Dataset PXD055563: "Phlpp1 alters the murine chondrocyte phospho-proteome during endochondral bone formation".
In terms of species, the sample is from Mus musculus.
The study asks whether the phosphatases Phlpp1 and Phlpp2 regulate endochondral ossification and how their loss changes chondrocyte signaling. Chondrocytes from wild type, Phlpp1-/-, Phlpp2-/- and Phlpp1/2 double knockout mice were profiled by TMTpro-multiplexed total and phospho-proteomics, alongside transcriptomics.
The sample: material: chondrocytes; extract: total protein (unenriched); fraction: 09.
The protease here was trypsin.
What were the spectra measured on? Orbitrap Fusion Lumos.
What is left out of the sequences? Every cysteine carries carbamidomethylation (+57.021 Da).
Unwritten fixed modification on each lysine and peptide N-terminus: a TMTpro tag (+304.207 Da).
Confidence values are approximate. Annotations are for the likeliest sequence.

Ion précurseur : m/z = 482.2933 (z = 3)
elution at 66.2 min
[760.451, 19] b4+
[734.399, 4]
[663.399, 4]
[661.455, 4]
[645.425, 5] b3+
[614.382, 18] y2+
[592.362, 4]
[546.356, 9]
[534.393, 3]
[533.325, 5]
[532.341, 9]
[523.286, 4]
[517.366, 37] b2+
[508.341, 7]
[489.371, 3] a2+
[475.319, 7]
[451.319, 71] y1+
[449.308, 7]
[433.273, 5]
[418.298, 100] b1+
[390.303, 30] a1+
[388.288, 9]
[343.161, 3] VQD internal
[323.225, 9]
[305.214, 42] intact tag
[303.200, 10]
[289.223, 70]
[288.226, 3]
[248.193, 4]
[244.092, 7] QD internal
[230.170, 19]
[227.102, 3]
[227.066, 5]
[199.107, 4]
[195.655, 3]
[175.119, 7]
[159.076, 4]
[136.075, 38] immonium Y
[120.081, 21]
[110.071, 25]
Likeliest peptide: IVQDAYK
Est. probability: 99%
PTMs: only the fixed ones
Elemental formula: C54[13C]14H111N11[15N]4O18
Theoretical neutral mass: 1443.8583 Da
Explained intensity: 58%
Bonds covered: 6 of 6
From protein: NADP-dependent malic enzyme (Me1, P06801)
Residues: 517-523
Species: Mus musculus
Neutral mass: 1443.858 Da
Residues the ladder does not order: none